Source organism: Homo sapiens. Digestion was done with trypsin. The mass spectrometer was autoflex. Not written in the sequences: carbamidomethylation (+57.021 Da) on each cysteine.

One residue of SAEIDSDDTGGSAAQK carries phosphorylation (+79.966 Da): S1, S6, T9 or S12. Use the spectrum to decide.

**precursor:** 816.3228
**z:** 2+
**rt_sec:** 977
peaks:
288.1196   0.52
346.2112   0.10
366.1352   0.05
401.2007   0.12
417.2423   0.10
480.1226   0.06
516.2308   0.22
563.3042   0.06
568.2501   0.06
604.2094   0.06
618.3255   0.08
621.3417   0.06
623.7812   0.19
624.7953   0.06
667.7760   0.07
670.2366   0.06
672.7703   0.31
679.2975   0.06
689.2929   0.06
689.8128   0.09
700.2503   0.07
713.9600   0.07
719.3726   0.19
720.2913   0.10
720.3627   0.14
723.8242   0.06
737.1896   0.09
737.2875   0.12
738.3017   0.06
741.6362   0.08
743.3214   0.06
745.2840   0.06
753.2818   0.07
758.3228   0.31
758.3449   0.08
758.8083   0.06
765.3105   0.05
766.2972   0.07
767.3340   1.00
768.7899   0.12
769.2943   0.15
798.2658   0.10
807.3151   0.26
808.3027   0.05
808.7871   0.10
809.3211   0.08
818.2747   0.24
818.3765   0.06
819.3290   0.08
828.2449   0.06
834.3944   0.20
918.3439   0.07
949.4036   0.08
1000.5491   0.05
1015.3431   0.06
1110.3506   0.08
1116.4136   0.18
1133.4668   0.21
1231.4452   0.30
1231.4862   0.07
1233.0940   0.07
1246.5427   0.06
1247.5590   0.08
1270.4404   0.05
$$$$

The modified site is S6, giving SAEIDS[Phospho]DDTGGSAAQK. Supporting ion data: y8 at 719.3726, b7 at 798.2658 and y9 at 834.3944. Fit: S6, not T9. What is seen for b3 at 288.1196, y13(2+) at 672.7703 and y12 at 1231.4452 fits S6 and does not fit S1. On the basis of y8 at 719.3726, b7 at 798.2658 and y9 at 834.3944, the site that fits is S6, not S12.

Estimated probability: 0.99
Peak assignments: 346.2112 is y3, 417.2423 is y4, 618.3255 is y7, 719.3726 is y8, 834.3944 is y9, 949.4036 is y10, 1116.4136 is y11, 1231.4452 is y12, 672.7703 is y13(2+), 737.2875 is y14(2+), 288.1196 is b3, 401.2007 is b4, 516.2308 is b5, 798.2658 is b7, 1133.4668 is y12-H3PO4, 1246.5427 is y13-H3PO4, 623.7812 is y13-H3PO4(2+), 723.8242 is y15-H3PO4(2+), 1110.3506 is b11-H2O, 767.3340 is p-H3PO4(2+), 807.3151 is p-H2O(2+)